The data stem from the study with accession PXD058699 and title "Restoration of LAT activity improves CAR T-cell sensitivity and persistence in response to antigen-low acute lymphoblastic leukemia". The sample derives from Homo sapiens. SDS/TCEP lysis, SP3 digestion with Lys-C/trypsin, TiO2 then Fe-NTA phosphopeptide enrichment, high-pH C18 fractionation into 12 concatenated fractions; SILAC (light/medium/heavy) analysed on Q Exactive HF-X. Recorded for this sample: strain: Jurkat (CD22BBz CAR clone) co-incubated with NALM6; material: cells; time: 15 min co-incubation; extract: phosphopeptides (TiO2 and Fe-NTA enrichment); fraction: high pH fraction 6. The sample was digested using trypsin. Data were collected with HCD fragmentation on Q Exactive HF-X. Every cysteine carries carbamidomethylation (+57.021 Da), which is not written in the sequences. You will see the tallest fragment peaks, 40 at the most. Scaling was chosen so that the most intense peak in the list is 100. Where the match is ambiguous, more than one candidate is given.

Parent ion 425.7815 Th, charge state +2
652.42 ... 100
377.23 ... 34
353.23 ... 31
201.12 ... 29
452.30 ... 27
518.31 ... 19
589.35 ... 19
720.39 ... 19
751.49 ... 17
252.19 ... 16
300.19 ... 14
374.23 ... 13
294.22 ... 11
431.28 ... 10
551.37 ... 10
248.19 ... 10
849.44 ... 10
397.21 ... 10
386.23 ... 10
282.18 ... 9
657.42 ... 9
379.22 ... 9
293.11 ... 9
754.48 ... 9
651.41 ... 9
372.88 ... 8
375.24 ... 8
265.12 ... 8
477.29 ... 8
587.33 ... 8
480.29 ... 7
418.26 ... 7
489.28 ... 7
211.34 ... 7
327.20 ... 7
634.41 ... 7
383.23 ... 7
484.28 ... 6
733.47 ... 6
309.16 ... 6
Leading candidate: VVTVVTTK(+4)
Confidence: confident
Mods: a SILAC label on K8; Elemental formula: C38H67[2H]4N9O12; Theoretical neutral mass: 849.5473 Da; Mass error: +1.3 ppm; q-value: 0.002; Protein match: Probable ATP-dependent RNA helicase DDX46 (DDX46, Q7L014); Organism: Homo sapiens; Neutral mass: 849.548 Da; Residues whose order the peaks leave open: T7-K8
Peak annotations:
m/z 201.12: internal VT
m/z 252.19: y2
m/z 282.18: b3-H2O
m/z 300.19: b3
m/z 353.23: y3
m/z 452.30: y4
m/z 551.37: y5
m/z 634.41: y6-H2O
m/z 652.42: y6
m/z 733.47: y7-H2O
m/z 751.49: y7